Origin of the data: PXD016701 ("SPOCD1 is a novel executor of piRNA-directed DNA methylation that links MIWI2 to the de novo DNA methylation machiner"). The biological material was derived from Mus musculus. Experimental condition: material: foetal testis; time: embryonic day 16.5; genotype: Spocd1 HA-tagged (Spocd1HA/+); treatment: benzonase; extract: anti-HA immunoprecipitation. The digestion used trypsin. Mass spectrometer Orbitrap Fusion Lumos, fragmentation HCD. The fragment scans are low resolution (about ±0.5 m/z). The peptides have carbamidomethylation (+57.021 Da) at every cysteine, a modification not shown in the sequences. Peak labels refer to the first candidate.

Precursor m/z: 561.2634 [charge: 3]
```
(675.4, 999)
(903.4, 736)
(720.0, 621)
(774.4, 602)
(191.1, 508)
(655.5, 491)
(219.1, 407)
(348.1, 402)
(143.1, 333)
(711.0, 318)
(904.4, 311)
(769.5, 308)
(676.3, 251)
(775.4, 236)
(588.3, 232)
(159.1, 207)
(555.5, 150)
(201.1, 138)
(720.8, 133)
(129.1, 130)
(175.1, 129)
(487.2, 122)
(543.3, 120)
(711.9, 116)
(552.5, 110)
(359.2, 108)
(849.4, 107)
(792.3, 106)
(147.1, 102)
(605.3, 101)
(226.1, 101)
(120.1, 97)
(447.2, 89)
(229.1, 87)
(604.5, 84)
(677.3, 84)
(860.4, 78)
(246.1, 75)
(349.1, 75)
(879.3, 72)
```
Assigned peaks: {"y1": 147.1, "y7": 849.4, "y11 2+": 655.5, "y12 2+": 720.0, "y13 2+": 769.5, "y1-H2O": 129.1, "b3-H2O": 226.1, "precursor-H2O 3+": 555.5}
Suggested sequence: GSVETCAKAEEEIMK
Est. probability: 99%
Modifications: only the fixed ones; Precursor error: -0.9 ppm; Matched intensity: 21%; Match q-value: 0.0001; Protein match: Insulin-like growth factor 2 mRNA-binding protein 3 (Igf2bp3, Q9CPN8); Species: Mus musculus; Observed mass: 1680.768 Da